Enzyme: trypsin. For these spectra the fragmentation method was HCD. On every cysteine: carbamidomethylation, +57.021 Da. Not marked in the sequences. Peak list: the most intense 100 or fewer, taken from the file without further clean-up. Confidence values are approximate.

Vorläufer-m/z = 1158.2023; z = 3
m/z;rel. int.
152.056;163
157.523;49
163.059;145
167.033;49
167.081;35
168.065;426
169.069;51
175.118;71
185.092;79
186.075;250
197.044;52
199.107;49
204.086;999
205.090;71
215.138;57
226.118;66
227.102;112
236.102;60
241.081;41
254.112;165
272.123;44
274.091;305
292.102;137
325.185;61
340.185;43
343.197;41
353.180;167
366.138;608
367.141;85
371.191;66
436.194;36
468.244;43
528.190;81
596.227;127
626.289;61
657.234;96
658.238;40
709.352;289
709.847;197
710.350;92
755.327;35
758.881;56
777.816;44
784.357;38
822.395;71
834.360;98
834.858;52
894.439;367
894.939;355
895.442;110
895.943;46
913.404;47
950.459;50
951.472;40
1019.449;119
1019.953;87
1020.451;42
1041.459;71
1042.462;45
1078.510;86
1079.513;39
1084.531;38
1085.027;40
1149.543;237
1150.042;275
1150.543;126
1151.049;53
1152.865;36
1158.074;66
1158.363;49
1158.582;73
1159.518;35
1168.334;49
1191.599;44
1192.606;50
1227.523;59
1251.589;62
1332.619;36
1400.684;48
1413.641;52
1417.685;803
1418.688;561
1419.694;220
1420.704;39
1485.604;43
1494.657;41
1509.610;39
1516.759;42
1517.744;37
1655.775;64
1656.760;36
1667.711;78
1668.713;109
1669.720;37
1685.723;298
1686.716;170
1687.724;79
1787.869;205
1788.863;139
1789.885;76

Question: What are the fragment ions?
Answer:
175.118: y1+
254.112: internal PSS-H2O
272.123: internal PSS
340.185: internal PEL
353.180: internal ELQ-H2O
371.191: internal ELQ
436.194: y3+
468.244: internal PELQ
596.227: y4+
626.289: internal PQGSQQ
709.352: y11++
709.847: y11++ 13C
710.350: y11++ 13C2
758.881: y12++
784.357: b8+
822.395: y6+
894.439: y15++
894.939: y15++ 13C
895.442: y15++ 13C2
895.943: y15++ 13C3
913.404: b9+
950.459: y7+
1041.459: b10+
1042.462: b10+ 13C
1078.510: y8+
1079.513: y8+ 13C
1191.599: y9+
1192.606: y9+ 13C
1227.523: b12+
1417.685: y11+
1418.688: y11+ 13C
1419.694: y11+ 13C2
1420.704: y11+ 13C3
1485.604: b14+
1516.759: y12+
1667.711: b16-H2O+
1668.713: b16-NH3+
1669.720: b16-NH3+ 13C
1685.723: b16+
1686.716: b16+ 13C
1687.724: b16+ 13C2
1787.869: y15+
1788.863: y15+ 13C

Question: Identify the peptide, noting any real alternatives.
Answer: SAPQGSQQEQGEEESLPSSVPELQQLLCCTR, probability 0.99

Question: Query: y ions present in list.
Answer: y1, y3, y4, y6, y7, y8, y9, y11, y12 and y15.

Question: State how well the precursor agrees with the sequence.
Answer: The expected m/z is 1158.2034, making the error -0.9 ppm.

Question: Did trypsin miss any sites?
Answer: There are none.

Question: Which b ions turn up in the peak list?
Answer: b8, b9, b10, b12, b14 and b16.